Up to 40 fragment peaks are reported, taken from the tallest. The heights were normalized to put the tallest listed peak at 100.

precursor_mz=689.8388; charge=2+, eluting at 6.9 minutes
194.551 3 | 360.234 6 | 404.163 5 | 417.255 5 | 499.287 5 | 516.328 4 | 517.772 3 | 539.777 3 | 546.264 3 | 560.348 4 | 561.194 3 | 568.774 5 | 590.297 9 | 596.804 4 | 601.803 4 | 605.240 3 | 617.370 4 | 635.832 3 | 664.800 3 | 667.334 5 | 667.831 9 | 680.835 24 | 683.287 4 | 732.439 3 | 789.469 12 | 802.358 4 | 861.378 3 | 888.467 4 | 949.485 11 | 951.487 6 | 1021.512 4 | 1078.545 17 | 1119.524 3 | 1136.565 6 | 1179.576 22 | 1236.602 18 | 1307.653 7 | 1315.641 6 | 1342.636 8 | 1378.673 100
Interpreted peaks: 360.234: y2 +K[+57.0215]R, 417.255: y3 +G, 516.328: y4 +V, 617.370: y5 +T, 789.469: y7 +TA, 949.485: y8 +C[+57.0215], 1078.545: y9 +E, 539.777: y9++, 1236.602: y11 +TG, 1307.653: y12 +A, 680.835: parent-H2O++, 1378.673: parent
Interpretation: AATGEC[+57.0215]TATVGK[+57.0215]R
ID confidence: 55%
Not ruled out: [+57.0215]-AATGEC[+57.0215]TATVGKR (15%); other (30%)
The doubt is over which residue is modified.
Measured neutral mass: 1377.663 Da

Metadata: The sample under study is from Homo sapiens. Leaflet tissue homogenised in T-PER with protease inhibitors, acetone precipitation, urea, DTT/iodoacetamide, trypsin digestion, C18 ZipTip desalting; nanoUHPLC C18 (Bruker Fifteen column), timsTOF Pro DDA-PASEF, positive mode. Peptides were produced with trypsin as the protease.